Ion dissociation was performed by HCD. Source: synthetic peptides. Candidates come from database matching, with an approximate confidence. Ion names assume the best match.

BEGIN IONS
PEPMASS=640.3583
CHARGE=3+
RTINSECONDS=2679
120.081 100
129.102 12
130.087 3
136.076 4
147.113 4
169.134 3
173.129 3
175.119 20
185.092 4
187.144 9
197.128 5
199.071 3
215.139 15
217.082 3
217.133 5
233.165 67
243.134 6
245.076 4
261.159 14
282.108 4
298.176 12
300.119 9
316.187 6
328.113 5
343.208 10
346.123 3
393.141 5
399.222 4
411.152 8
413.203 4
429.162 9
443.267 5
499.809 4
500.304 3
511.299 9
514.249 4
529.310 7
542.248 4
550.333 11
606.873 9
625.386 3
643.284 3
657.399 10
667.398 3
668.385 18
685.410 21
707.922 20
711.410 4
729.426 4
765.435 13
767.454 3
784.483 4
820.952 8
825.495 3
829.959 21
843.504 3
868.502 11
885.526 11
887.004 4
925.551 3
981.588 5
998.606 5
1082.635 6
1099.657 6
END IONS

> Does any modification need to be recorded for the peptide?
No modifications to list.

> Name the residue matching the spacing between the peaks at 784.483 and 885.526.
A difference of 101.043 is observed; it matches threonine (T), residue mass 101.048.

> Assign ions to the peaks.
y1 175.119
y6 685.410
y6++ 343.208
y7 784.483
y8 885.526
y8++ 443.267
y9 998.606
y9++ 499.809
y10 1099.657
y10++ 550.333
y11++ 606.873
y12++ 657.399
y13++ 707.922
y14++ 765.435
y15++ 829.959
b2 261.159
y6-H2O 667.398
y6-NH3 668.385
y7-NH3 767.454
y8-NH3 868.502
y9-NH3 981.588
y10-NH3 1082.635
y15-H2O++ 820.952
a2 233.165
VP-CO internal 169.134
TL-CO internal 187.144
VP internal 197.128
DT-H2O internal 199.071
TL internal 215.139
DT internal 217.082
LE internal 243.134
ED internal 245.076
TVP internal 298.176
TTL internal 316.187
EDT-H2O internal 328.113
EDT internal 346.123
PAVSR internal 511.299
Imm-F 120.081

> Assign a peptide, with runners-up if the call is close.
FLEDTTLTITVPAVSRR (prob. 99%)

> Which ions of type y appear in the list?
y1, y6, y7, y8, y9, y10, y11, y12, y13, y14 and y15.